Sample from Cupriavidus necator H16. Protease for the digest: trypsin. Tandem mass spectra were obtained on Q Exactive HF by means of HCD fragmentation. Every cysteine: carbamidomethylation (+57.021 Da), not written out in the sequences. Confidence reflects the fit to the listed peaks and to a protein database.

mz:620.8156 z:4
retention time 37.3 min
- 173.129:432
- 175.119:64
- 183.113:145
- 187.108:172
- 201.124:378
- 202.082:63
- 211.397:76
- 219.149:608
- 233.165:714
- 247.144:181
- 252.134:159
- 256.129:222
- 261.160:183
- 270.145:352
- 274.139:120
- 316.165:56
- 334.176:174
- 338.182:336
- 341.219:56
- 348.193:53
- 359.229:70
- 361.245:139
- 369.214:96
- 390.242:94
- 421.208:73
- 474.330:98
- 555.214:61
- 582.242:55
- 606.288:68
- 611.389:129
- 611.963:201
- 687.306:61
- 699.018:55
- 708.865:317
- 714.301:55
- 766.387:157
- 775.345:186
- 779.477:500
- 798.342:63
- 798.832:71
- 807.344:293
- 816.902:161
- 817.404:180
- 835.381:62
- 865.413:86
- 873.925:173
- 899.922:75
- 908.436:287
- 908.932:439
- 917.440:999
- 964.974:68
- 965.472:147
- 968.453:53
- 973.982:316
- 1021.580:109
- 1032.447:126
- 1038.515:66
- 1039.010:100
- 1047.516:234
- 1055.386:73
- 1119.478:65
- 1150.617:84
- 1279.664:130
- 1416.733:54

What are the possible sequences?
- LSSVFISNTN[Deamidated]HEENQPAHLTLK | 95%

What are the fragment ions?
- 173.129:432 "a_2"
- 175.119:64 "?"
- 183.113:145 "b_2-H2O"
- 187.108:172 "int. SV"
- 201.124:378 "b_2"
- 202.082:63 "int. SN"
- 211.397:76 "?"
- 219.149:608 "int. VF-CO"
- 233.165:714 "int. FI-CO"
- 247.144:181 "int. VF"
- 252.134:159 "?"
- 256.129:222 "int. SSV-H2O"
- 261.160:183 "int. FI"
- 270.145:352 "b_3-H2O"
- 274.139:120 "int. SSV"
- 316.165:56 "int. SVF-H2O"
- 334.176:174 "int. SVF"
- 338.182:336 "?"
- 341.219:56 "?"
- 348.193:53 "int. FIS"
- 359.229:70 "?"
- 361.245:139 "y_3"
- 369.214:96 "b_4-H2O"
- 390.242:94 "y_7++"
- 421.208:73 "int. SSVF"
- 474.330:98 "y_4"
- 555.214:61 "?"
- 582.242:55 "?"
- 606.288:68 "?"
- 611.389:129 "y_5"
- 611.963:201 "y_16+++"
- 687.306:61 "?"
- 699.018:55 "?"
- 708.865:317 "y_12++"
- 714.301:55 "?"
- 766.387:157 "?"
- 775.345:186 "?"
- 779.477:500 "y_7"
- 798.342:63 "?"
- 798.832:71 "?"
- 807.344:293 "?"
- 816.902:161 "y_14++"
- 817.404:180 "y_14++ iso1"
- 835.381:62 "?"
- 865.413:86 "y_15-NH3++"
- 873.925:173 "y_15++"
- 899.922:75 "b_16++"
- 908.436:287 "y_16-H2O++"
- 908.932:439 "y_16-NH3++"
- 917.440:999 "y_16++"
- 964.974:68 "y_17-H2O++"
- 965.472:147 "y_17-NH3++"
- 968.453:53 "?"
- 973.982:316 "y_17++"
- 1021.580:109 "y_9"
- 1032.447:126 "?"
- 1038.515:66 "y_18-H2O++"
- 1039.010:100 "y_18-NH3++"
- 1047.516:234 "y_18++"
- 1055.386:73 "?"
- 1119.478:65 "?"
- 1150.617:84 "y_10"
- 1279.664:130 "y_11"
- 1416.733:54 "y_12"

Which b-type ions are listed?
b2 and b16.

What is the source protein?
Electron transfer flavoprotein-ubiquinone oxidoreductase (fixC, Q0KC07), residues 464 to 485.

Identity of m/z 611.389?
m/z 611.389 is y_5: the last 5 residues (HLTLK), charge 1+.

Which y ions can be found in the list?
y3, y4, y5, y7, y9, y10, y11, y12, y14, y15, y16, y17 and y18.